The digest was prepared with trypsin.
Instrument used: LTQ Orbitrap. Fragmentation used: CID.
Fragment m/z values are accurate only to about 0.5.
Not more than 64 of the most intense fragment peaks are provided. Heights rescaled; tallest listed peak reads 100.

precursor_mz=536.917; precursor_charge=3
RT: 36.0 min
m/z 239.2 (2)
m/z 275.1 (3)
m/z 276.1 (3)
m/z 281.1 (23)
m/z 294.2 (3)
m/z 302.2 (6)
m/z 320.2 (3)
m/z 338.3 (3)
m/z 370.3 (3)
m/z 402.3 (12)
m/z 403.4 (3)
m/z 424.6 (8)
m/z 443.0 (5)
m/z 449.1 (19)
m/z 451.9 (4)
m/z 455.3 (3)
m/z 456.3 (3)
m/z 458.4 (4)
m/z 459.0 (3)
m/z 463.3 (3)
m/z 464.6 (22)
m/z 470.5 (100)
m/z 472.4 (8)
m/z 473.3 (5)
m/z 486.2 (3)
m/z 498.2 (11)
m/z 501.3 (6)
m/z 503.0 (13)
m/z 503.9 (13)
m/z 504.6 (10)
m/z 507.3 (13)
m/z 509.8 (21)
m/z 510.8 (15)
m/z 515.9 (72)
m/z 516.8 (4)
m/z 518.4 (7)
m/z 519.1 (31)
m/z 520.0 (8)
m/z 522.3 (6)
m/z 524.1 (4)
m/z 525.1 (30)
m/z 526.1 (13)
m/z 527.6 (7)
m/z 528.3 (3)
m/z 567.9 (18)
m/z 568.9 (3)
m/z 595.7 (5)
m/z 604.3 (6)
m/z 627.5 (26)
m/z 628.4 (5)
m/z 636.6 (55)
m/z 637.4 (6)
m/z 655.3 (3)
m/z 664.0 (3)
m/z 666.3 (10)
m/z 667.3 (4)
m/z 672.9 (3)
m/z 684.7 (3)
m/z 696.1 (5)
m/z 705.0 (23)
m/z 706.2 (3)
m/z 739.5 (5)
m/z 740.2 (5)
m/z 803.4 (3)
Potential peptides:
1) VTHHTMVHEQM(ox)SR (confidence 99%)
Calculated monoisotopic mass: 1607.7297 Da | Cleavages seen: 6 of 12 | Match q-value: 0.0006
Fragment annotation:
470.5 y11^3+
636.6 y10^2+
627.5 y10-H2O^2+
705.0 y11^2+
567.9 y9^2+
503.9 y12^3+
402.3 y6^2+
666.3 y5
667.3 y5 M+1
320.2 b3-H2O
338.3 b3
803.4 y6